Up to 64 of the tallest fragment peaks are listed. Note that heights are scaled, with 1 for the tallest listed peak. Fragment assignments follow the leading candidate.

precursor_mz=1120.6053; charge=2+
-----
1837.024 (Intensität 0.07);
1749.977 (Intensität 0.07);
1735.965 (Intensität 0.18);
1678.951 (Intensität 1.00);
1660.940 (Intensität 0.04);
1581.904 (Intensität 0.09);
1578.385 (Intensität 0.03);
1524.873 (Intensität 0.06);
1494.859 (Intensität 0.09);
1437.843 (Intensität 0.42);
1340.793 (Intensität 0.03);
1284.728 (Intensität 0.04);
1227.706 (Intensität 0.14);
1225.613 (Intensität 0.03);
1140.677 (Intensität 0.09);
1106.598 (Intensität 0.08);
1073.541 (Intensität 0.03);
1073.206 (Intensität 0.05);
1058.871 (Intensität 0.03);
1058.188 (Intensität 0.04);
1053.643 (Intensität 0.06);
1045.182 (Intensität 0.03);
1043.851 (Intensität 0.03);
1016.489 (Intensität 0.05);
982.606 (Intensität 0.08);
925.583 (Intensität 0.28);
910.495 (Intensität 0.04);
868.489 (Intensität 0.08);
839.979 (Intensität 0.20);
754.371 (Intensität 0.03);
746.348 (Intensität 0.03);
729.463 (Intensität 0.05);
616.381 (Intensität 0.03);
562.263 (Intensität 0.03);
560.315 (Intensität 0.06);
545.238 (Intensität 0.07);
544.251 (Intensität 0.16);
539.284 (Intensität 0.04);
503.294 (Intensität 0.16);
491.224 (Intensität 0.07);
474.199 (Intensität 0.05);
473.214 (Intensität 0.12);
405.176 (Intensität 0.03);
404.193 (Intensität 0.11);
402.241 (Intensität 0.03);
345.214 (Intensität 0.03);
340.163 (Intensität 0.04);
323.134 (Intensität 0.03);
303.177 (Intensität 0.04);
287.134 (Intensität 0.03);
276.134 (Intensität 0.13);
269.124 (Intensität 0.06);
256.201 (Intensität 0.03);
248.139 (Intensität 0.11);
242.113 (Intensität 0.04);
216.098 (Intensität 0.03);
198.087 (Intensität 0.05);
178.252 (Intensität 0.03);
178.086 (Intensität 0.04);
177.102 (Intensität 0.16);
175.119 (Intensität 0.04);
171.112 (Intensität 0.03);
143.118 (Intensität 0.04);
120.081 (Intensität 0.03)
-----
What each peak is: 175.119 is y1, 303.177 is y2, 402.241 is y3, 503.294 is y4, 616.381 is y5, 729.463 is y6, 925.583 is y8, 1053.643 is y9, 1140.677 is y10, 1227.706 is y11, 1340.793 is y12, 1437.843 is y13, 1524.873 is y14, 1581.904 is y15, 1678.951 is y16, 839.979 is y16²⁺, 1749.977 is y17, 1837.024 is y18, 276.134 is b2, 404.193 is b3, 491.224 is b4, 562.263 is b5, 1660.940 is y16-H2O, 910.495 is y18-NH3²⁺, 473.214 is b4-H2O, 474.199 is b4-NH3, 544.251 is b5-H2O, 545.238 is b5-NH3, 177.102 is a1, 248.139 is a2, 198.087 is internal QS-H2O, 216.098 is internal QS, 242.113 is internal PGS, 269.124 is internal AQS-H2O, 287.134 is internal AQS, 539.284 is internal PGSPLS, 120.081 is immonium F
Top candidate: [+57.0215]-FAQSAPGSPLSSQPVLITVQR - 65%
Measured neutral mass: 2239.196 Da

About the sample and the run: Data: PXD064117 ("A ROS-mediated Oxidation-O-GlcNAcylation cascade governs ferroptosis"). Origin (species): Homo sapiens. Experimental condition: material: immunoprecipitated FOXK2 protein; extract: FOXK2 immunoprecipitation, S-Trap digest. For digestion, trypsin was used. Tandem mass spectra were obtained on Orbitrap Fusion Lumos by means of HCD fragmentation.